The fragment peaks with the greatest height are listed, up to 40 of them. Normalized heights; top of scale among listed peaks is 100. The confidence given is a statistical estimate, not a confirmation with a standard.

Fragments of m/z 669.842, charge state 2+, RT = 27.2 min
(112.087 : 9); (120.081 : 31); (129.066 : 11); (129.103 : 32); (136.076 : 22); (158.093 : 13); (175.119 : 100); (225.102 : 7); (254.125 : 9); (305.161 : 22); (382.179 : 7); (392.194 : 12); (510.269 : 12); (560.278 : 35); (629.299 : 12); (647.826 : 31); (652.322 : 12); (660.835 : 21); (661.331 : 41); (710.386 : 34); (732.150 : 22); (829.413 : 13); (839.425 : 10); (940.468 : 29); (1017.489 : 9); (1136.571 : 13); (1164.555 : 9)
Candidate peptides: {"GANRTETVTSFR": "99%"}
Molecular formula: C55H91N19O20
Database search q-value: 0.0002
Order taken from the database: G1-A2, N3-R4, T7-V8, T9-S10
Peak identities:
* 112.09 = imm R-NH3
* 120.08 = imm F
* 129.07 = b2
* 158.09 = y1-NH3
* 175.12 = y1
* 225.10 = b3-H2O
* 305.16 = y2-NH3
* 382.18 = b4-NH3
* 392.19 = y3-NH3
* 510.27 = y4
* 629.30 = b6
* 660.84 = precursor-H2O++
* 661.33 = precursor-NH3++
* 710.39 = y6
* 829.41 = b8
* 839.43 = y7
* 940.47 = y8
* 1017.49 = b10
* 1136.57 = a11
* 1164.56 = b11

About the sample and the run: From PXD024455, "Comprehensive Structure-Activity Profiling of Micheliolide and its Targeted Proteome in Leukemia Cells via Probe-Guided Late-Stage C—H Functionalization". Sample organism: Homo sapiens. Proteins were proteolysed with trypsin. Instrument and fragmentation method: Q Exactive Plus, HCD.